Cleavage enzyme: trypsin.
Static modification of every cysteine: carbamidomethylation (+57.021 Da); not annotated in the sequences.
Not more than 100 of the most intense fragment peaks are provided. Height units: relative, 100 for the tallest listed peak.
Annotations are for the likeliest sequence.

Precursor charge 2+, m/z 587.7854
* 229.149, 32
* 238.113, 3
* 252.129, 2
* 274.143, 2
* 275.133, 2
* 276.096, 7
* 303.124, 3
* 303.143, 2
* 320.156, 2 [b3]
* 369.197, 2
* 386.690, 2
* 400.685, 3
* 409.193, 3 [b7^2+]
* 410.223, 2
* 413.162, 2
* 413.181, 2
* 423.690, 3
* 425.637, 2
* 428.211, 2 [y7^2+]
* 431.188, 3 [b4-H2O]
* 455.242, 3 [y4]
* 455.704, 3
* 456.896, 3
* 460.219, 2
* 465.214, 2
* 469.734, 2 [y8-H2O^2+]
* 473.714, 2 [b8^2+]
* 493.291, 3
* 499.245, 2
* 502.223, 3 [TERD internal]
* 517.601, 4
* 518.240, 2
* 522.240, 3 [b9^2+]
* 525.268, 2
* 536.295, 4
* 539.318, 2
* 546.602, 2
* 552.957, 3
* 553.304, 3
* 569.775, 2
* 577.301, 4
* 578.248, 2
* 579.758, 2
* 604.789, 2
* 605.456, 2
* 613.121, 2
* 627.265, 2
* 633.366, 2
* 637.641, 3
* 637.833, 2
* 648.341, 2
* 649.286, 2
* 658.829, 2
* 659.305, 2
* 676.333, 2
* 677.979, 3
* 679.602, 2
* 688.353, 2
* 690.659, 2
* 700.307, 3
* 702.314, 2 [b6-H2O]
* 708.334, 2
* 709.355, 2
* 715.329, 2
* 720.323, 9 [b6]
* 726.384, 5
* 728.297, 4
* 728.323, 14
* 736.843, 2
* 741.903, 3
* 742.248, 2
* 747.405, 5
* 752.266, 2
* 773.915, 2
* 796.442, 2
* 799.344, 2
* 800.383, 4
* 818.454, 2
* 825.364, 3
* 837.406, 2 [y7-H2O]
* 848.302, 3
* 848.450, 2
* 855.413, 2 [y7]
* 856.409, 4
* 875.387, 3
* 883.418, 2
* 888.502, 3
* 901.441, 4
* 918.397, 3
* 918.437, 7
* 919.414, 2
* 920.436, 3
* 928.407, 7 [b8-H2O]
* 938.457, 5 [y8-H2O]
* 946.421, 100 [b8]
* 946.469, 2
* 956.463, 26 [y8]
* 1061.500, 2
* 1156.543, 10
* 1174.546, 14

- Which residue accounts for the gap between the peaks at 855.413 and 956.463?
  The spacing comes out at 101.050. That corresponds to threonine (T), residue mass 101.048.

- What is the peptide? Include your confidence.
  AFTERDPEPI
How sure: 0.99